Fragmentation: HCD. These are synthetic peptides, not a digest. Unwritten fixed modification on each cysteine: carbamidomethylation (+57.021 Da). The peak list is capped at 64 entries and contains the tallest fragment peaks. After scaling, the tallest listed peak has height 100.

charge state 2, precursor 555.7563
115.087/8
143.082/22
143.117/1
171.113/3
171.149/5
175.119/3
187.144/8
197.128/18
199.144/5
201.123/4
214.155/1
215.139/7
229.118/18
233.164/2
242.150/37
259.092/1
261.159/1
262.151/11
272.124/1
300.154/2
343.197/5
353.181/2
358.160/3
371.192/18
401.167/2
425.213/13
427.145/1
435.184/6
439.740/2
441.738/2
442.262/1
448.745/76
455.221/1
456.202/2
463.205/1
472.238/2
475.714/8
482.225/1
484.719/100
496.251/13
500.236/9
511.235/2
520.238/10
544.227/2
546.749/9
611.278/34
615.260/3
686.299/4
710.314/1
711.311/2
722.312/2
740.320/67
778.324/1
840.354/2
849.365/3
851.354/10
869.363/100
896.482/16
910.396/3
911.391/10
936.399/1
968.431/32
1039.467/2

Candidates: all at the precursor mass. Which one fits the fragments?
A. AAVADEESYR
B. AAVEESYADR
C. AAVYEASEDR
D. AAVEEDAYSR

The answer is AAVEEDAYSR, option D.

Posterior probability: 0.99
Peak assignments:
a2 115.087
b2 143.082
internal AV-CO 143.117
internal AV 171.113
y1 175.119
internal VE-CO 201.123
a3 214.155
internal VE 229.118
b3 242.150
internal EE 259.092
y2 262.151
internal AVE 300.154
a4 343.197
b4-H2O 353.181
internal VEE 358.160
b4 371.192
y3 425.213
y7^2+ 435.184
a5 472.238
y8-H2O^2+ 475.714
b5-H2O 482.225
y8^2+ 484.719
y4 496.251
b5 500.236
y9-H2O^2+ 511.235
y9^2+ 520.238
p-H2O^2+ 546.749
y5 611.278
b6 615.260
b7 686.299
y6-H2O 722.312
y6 740.320
b8 849.365
y7-H2O 851.354
y7 869.363
b9 936.399
y8 968.431
y9 1039.467